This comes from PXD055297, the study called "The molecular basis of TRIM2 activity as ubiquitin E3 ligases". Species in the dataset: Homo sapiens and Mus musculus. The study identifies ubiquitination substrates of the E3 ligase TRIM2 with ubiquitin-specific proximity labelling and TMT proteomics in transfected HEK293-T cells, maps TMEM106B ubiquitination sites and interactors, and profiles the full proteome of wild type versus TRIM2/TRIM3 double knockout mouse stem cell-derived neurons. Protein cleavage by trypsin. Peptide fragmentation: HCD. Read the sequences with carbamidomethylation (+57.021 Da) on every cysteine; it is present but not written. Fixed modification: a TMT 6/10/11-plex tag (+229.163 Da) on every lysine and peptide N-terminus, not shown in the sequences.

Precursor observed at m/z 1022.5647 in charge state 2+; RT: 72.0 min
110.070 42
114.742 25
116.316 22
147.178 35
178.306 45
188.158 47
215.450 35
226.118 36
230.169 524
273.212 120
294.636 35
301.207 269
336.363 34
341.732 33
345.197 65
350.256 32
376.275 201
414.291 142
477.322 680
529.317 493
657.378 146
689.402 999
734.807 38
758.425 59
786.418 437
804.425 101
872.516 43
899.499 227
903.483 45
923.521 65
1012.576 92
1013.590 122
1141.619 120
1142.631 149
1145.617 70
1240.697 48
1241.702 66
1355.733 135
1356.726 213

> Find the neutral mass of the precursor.
Evaluating 2 × (m/z − 1.00728) gives 2043.115 Da.

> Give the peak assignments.
376.275: y1 | 477.322: y2 | 689.402: y4 | 804.425: y5 | 1145.617: y8 | 301.207: b1 | 414.291: b2 | 529.317: b3 | 657.378: b4 | 786.418: b5 | 899.499: b6 | 1012.576: b7 | 1141.619: b8 | 1240.697: b9 | 1355.733: b10 | 273.212: a1 | 758.425: a5 | 230.169: cleaved tag | 1142.631: b8 M+1 | 1241.702: b9 M+1 | 1356.726: b10 M+1

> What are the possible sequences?
ALDQEIIEVDPDTK - 0.99

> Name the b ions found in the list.
b1, b2, b3, b4, b5, b6, b7, b8, b9 and b10.

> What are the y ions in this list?
y1, y2, y4, y5 and y8.

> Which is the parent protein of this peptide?
Small ribosomal subunit protein eS17 (RPS17, P08708, Homo sapiens), residues 90 to 103; it is shared, with other genes numbering 1.